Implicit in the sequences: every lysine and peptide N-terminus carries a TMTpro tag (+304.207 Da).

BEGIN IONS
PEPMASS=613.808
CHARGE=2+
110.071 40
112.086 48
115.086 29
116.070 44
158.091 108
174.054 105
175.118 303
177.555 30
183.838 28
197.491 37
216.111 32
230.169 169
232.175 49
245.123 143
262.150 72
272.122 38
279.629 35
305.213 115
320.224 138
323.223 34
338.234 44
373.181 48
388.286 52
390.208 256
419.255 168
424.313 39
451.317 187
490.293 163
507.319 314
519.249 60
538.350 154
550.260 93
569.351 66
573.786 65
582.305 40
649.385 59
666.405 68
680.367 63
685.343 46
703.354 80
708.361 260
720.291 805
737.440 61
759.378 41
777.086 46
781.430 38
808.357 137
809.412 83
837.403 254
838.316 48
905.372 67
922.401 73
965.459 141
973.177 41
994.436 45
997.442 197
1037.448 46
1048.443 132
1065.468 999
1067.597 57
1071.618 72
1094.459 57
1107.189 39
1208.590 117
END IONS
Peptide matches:
* NAW[Dioxidation]EQSR | 90%
Chemical formula: C45[13C]7H80N14[15N]2O18 | Calculated monoisotopic mass: 1225.6012 Da | Explained intensity: 43% | Backbone bonds with an ion: 6 of 6 | Taxon: Mus musculus | Stretches of unproven order: none
Peak assignments:
mz,ion
112.086,immonium R-NH3
158.091,y1-NH3
175.118,y1
245.123,y2-NH3
262.150,y2
305.213,intact tag
373.181,y3-NH3
390.208,y3
419.255,b1
490.293,b2
519.249,y4
680.367,a3
708.361,b3
720.291,y5-NH3
808.357,y6
809.412,a4
837.403,b4
965.459,b5

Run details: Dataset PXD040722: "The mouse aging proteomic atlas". The sample derives from Mus musculus. Recorded for this sample: strain: C57BL/6J; genotype: wild type; mixed in run: ages 6, 15, 24 and 30 months. Digestion protease: trypsin. Spectrometer: Orbitrap Fusion Lumos.